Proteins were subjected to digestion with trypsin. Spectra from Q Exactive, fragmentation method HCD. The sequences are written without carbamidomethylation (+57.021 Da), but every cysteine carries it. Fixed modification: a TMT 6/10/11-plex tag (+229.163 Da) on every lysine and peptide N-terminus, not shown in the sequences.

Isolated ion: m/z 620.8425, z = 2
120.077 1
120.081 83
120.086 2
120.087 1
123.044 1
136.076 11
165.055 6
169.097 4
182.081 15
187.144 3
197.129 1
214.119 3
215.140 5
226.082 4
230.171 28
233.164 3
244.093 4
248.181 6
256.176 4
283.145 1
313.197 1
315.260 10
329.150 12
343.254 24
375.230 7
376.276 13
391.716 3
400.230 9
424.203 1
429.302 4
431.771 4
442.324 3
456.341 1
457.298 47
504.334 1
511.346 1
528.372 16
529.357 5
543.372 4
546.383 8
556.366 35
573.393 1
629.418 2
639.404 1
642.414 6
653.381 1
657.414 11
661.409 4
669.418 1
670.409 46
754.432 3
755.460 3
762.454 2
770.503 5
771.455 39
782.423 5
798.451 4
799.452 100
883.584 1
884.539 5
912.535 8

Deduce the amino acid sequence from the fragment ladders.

Neutral mass 1239.670 Da (precursor m/z 620.8425, 2+).

Series: b; read from: N-terminus; start: a proton (1.007):
b1 343.254: +342.247 = L/I with the terminal +229.16
b2 457.298: +114.044 = N
b3 556.366: +99.068 = V
b4 670.409: +114.043 = N
b5 799.452: +129.043 = E
b6 912.535: +113.083 = L/I
Subtract the last b ion from the whole peptide (MH+, less water): 310.13 = maybe F + Y; order not shown

From these steps alone: LNVNEL{310.13}. Mass does not tell L from I, so L stands for either.

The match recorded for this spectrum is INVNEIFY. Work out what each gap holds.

- FY: calculated 310.132, observed 310.13
Total: 1239.670 Da calculated, 1239.670 Da from the precursor.

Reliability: 0.99
Fragment annotation:
mz,ion
182.081,y1
329.150,y2
343.254,b1
457.298,b2
556.366,b3
670.409,b4
799.452,b5
912.535,b6
653.381,b4-17
782.423,b5-17
315.260,a1
429.302,a2
528.372,a3
642.414,a4
771.455,a5
884.539,a6
214.119,int(NV)
226.082,int(NE-18)
244.093,int(NE)
120.081,F immonium
136.076,Y immonium
230.171,whole tag